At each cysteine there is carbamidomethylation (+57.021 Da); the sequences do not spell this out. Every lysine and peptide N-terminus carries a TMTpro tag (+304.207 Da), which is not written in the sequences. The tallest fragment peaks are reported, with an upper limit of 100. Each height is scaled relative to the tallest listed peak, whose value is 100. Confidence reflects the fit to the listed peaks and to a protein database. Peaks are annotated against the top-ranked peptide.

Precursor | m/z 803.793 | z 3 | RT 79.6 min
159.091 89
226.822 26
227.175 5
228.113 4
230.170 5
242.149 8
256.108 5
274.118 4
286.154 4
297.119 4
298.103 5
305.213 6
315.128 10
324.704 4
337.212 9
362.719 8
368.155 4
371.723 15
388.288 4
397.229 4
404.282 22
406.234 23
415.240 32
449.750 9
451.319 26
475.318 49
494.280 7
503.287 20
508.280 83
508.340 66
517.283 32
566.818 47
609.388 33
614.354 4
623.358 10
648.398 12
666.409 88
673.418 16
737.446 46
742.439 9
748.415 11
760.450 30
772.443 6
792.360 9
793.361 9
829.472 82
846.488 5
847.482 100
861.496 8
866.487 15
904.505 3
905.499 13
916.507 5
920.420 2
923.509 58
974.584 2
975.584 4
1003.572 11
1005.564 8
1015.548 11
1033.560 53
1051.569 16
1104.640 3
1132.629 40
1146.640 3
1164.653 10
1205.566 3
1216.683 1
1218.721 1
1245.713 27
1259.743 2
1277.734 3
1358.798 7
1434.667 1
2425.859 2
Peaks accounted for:
- 159.091: imm. W
- 227.175: int(LI)
- 242.149: int(IQ)
- 256.108: int(SW-H2O)
- 274.118: int(SW)
- 286.154: int(WV)
- 297.119: int(QGE-H2O)
- 305.213: tag ion
- 315.128: int(QGE)
- 324.704: y4-H2O²⁺
- 404.282: b1
- 451.319: y1
- 475.318: b2
- 508.340: y2
- 517.283: y8-H2O²⁺
- 609.388: y3
- 648.398: y4-H2O
- 666.409: y4
- 673.418: b4
- 737.446: y5
- 742.439: b5-H2O
- 760.450: b5
- 829.472: b6-H2O
- 847.482: b6
- 866.487: y6
- 905.499: y7-H2O
- 923.509: y7
- 1005.564: a7
- 1015.548: b7-H2O
- 1033.560: b7
- 1051.569: y8
- 1104.640: a8
- 1132.629: b8
- 1146.640: y9-H2O
- 1164.653: y9
- 1245.713: b9
- 1277.734: y10
- 1358.798: b10
Peptide matches: {"VAPTSSWVLIQGEAGTGK": "99%"}
Mods: only the fixed ones
Calculated monoisotopic mass: 2408.3561 Da
Explained intensity: 72%
Bonds covered: 16 of 17
Neutral mass: 2408.357 Da
Residues whose order the peaks leave open: P3-T4
Probable second peptide in the scan: GSLADILTQGNLQPNNEYR (3+), giving b5 748.415, y6 792.360, b6 861.496, y7 920.420, b7 974.584

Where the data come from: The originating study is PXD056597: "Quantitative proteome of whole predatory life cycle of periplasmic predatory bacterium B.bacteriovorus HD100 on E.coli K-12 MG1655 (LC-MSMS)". Sample organism: Bdellovibrio bacteriovorus HD100. Sample conditions: strain: HD100 and K-12 MG1655; material: cell pellet; genotype: wild type; medium: Ca/HEPES buffer. The peptides come from proteins digested with trypsin. These spectra were measured on Orbitrap Fusion Lumos.